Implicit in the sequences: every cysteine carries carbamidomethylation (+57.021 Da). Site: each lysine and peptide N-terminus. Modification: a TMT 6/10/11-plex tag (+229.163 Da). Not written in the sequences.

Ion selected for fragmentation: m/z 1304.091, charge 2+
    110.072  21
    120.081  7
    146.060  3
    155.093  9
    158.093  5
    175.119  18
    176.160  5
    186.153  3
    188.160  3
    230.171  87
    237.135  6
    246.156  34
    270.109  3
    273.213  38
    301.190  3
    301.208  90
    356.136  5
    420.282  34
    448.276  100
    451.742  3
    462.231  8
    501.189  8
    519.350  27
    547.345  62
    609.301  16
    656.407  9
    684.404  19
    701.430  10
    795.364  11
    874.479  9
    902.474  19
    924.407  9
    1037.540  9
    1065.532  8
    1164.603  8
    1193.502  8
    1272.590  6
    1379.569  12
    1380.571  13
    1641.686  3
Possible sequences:
1) AFVHW(+31.99)YVGEGM(+15.99)EEGEFSEAR: 0.90
PTMs: dioxidation on W5 and oxidation on M11 | Chemical formula: C113[13C]4H164N27[15N]O38S | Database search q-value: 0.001 | Residues whose order the peaks leave open: G8-E12, G14-E15, S17-E18
Peak identities:
110.072: imm. H
120.081: imm. F
158.093: y1-NH3
175.119: y1
230.171: intact tag
237.135: int. VH
246.156: y2
273.213: a1
301.208: b1
356.136: int. HW(+31.99)
420.282: a2
448.276: b2
462.231: y4
519.350: a3
547.345: b3
609.301: y5
656.407: a4
684.404: b4
795.364: y7
874.479: a5
902.474: b5
924.407: y8
1037.540: a6
1065.532: b6
1164.603: b7
1193.502: y11-CH4SO
1379.569: y13-CH4SO
1380.571: y13-CH4SO iso1

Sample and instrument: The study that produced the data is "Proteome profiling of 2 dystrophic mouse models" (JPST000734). The sample was taken from Mus musculus. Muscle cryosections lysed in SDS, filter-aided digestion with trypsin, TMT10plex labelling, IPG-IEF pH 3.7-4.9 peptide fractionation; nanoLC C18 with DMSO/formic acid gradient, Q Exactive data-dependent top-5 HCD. Sample conditions: strain: C57BL/6 background; material: tibialis anterior muscle; health: mixed: healthy and Duchenne muscular dystrophy models; time: 80 weeks of age; multiplexed genotypes: wild type, mdx, mdx52 (3 mice each); fraction: IEF fraction 43. Enzyme used for proteolysis: trypsin. The peptide ions were fragmented by HCD; the mass spectrometer was Q Exactive.